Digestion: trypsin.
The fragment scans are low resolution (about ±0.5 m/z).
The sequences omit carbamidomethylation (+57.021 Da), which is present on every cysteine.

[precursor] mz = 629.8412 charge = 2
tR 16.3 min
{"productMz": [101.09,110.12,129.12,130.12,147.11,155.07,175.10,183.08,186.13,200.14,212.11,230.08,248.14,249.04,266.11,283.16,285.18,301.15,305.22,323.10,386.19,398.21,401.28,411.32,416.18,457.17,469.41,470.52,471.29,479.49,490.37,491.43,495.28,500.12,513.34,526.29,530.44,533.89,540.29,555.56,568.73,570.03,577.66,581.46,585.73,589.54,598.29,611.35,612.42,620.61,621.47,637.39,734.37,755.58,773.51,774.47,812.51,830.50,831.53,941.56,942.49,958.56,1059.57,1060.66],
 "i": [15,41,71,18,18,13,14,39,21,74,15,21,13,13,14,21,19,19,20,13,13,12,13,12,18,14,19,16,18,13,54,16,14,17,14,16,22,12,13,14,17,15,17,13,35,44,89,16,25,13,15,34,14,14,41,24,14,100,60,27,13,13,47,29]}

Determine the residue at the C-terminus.
K, lysine.

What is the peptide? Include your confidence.
AQTQGPSVGKGTK [99%]

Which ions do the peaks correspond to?
y1 (147.11) | y2 (248.14) | y3 (305.22) | y5 (490.37) | y6 (589.54) | y8 (773.51) | y9 (830.50) | y10 (958.56) | y11 (1059.57) | y11²⁺ (530.44) | b2 (200.14) | b3 (301.15) | y1-H2O (129.12) | y9-H2O (812.51) | y10-NH3 (941.56) | b2-NH3 (183.08) | b3-H2O (283.16) | b4-H2O (411.32) | a4 (401.28) | y5 isotope (491.43) | y8 isotope (774.47) | y9 isotope (831.53) | y10-NH3 isotope (942.49) | y11 isotope (1060.66)

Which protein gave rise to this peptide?
Microtubule-associated protein tau (Mapt, P10637), residues 310 to 322.

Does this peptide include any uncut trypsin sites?
missed=1; after K10.

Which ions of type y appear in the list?
y1, y2, y3, y5, y6, y8, y9, y10 and y11.